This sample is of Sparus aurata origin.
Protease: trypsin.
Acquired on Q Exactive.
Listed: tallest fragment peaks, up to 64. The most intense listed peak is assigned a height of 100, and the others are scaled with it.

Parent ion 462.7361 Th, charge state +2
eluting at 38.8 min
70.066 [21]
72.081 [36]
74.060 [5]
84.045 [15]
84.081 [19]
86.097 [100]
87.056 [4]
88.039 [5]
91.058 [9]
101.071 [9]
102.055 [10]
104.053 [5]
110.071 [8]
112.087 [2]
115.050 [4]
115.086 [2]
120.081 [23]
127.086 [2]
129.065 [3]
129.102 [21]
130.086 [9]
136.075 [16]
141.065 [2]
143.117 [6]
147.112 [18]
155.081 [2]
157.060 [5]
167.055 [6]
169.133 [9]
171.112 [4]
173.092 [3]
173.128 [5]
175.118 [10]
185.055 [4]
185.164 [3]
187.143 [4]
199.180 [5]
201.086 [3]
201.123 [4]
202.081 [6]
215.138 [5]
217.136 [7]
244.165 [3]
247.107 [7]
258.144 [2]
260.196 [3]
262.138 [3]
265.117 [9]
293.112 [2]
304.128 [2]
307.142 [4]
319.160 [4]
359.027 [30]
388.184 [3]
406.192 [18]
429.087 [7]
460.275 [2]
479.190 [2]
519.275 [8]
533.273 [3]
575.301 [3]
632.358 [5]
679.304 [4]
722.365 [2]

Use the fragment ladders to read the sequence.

At charge 2+, a precursor m/z of 462.7361 gives a neutral mass of 923.458 Da.

For the y series, read from the C-terminus and start from water plus a proton (19.018):
y1 147.112: +128.094 = K
y2 262.138: +115.026 = D
y3 319.160: +57.022 = G
y(n) 632.358: +313.198 = a gap of unknown composition
Taking the last y ion from MH+ leaves 292.11 = a gap that could be E + Y

b series, read from the N-terminus, starting from a proton (1.007):
b2 293.112: +292.105 = a gap that could be E + Y
b3 406.192: +113.080 = L/I
b4 519.275: +113.083 = L/I

Between the cleavages of b 519.275 and y 319.160, by the precursor mass: 87.04 = S

From these steps alone: [gap 292.105]LLSGDK. L = Leu or Ile.

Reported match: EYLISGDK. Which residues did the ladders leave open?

292.105 = EY (calculated 292.106)
Calculated mass 923.460 Da; observed 923.458 Da.

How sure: very high, 99%
Annotated peaks: 84.045: Imm-E-H2O | 84.081: Imm-K-NH3 | 86.097: Imm-L/I | 88.039: Imm-D | 102.055: a1+ | 129.102: y1-H2O+ | 130.086: y1-NH3+ | 136.075: Imm-Y | 147.112: y1+ | 258.144: internal ISG | 262.138: y2+ | 265.117: a2+ | 293.112: b2+ | 319.160: y3+ | 388.184: b3-H2O+ | 406.192: b3+ | 519.275: b4+ | 632.358: y6+